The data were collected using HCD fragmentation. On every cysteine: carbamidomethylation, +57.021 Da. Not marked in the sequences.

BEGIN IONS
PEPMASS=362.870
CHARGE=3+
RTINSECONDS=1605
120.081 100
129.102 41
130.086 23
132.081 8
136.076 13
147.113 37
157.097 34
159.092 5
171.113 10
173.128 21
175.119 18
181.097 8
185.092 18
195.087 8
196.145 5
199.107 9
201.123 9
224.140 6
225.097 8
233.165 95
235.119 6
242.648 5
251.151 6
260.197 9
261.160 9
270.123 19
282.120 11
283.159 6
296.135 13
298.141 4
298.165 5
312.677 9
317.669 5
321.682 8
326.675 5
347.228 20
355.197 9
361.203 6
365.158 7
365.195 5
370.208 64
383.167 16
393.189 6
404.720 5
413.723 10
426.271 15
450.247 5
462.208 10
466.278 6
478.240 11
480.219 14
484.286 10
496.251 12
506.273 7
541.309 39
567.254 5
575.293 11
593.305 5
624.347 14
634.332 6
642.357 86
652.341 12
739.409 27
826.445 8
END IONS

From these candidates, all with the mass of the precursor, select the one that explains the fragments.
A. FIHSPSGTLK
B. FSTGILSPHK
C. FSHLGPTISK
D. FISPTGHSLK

FISPTGHSLK, option D. Matches among the b and y ions: 5 for A, 1 for B, 2 for C and 13 for D.

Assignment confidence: 99%
Ions assigned:
120.081: imm F
129.102: y1-H2O
130.086: y1-NH3
147.113: y1
157.097: internal SP-CO
171.113: internal PT-CO
173.128: internal IS-CO
181.097: internal PT-H2O
185.092: internal SP
195.087: internal GH
199.107: internal PT
201.123: internal IS
225.097: internal HS
233.165: a2
242.648: y4^2+
260.197: y2
261.160: b2
282.120: internal GHS
296.135: internal TGH
312.677: y6-H2O^2+
321.682: y6^2+
347.228: y3
361.203: y7-H2O^2+
370.208: y7^2+
383.167: internal TGHS
393.189: internal PTGH
404.720: y8-H2O^2+
413.723: y8^2+
466.278: y4-H2O
480.219: internal PTGHS
484.286: y4
541.309: y5
593.305: internal PTGHSL
624.347: y6-H2O
642.357: y6
739.409: y7
826.445: y8